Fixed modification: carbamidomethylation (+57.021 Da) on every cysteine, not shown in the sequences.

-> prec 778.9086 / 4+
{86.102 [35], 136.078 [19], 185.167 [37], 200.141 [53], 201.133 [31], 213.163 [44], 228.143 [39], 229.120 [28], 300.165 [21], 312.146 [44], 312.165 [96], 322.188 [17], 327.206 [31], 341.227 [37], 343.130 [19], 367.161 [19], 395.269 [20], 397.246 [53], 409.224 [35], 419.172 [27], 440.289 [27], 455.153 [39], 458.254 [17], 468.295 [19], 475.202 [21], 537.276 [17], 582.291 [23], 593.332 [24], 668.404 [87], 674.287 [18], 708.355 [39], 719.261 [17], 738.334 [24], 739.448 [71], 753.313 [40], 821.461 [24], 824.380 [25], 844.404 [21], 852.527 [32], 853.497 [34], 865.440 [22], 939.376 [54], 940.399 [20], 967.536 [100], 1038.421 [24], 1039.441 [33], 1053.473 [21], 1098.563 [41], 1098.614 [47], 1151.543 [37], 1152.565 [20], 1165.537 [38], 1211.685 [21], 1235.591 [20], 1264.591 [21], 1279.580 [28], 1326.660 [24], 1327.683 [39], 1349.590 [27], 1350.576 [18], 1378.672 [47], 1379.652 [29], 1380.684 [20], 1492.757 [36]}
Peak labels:
y4: 468.30
y6: 668.40
y8: 852.53
y10: 1098.61
y11: 1211.69
b2: 213.16
b3: 327.21
b4: 440.29
b6: 739.45
b7: 853.50
a2: 185.17
internal LAH: 322.19
internal LAHS: 409.22
internal HSDD: 455.15
Proposed sequence: VLNLLWNLAHSDDVPVDIMDLALSAHIK
Confidence in the match: 0.90
Formula: C141H226N36O41S | Error: -12.0 ppm | Share of listed intensity explained: 26% | Bond coverage: 10 of 27 | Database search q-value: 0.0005

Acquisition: Origin (species): Homo sapiens. Conditions of this sample: strain: 201B7 induced pluripotent stem cell line (passage 32); material: cell lysate tryptic digest. enzyme=trypsin. Acquisition instrument: TripleTOF 5600.